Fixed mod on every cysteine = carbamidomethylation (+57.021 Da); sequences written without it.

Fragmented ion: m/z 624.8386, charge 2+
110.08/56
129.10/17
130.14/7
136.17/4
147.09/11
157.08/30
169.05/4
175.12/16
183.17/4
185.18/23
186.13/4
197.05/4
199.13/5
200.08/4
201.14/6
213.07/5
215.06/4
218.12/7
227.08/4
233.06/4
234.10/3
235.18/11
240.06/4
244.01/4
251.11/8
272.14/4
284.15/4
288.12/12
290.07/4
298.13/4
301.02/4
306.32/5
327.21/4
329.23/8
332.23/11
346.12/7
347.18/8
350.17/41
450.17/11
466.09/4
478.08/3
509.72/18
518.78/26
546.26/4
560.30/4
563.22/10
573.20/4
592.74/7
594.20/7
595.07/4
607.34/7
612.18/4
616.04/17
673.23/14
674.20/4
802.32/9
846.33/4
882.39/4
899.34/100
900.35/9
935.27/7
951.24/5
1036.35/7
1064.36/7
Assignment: VLHPEAANEIR, high, 99%
Modifications: none
Mass error: +0.3 ppm
Matched intensity: 62%
Bond coverage: 6 of 10
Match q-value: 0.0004
Neutral mass: 1247.663 Da
Labelled peaks:
110.08 → imm(H)
157.08 → y1-H2O
175.12 → y1
185.18 → a2
213.07 → b2
288.12 → y2
332.23 → b3-H2O
350.17 → b3
450.17 → y8²⁺
509.72 → y9-H2O²⁺
518.78 → y9²⁺
616.04 → prec-H2O²⁺
673.23 → y6
674.20 → y6 iso1
802.32 → y7
882.39 → y8-NH3
899.34 → y8
900.35 → y8 iso1
1036.35 → y9

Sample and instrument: The sample is from Salmonella phage SPN3US. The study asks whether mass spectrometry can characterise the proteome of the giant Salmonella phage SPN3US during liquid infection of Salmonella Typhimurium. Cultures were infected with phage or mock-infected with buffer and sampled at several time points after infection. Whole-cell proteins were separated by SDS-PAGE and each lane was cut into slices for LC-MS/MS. Experimental condition: material: cells; medium: M9CA medium with glucose. Enzyme: trypsin. The mass spectrometer used for acquisition was Orbitrap Fusion Lumos. Fragment m/z values are accurate only to about 0.5.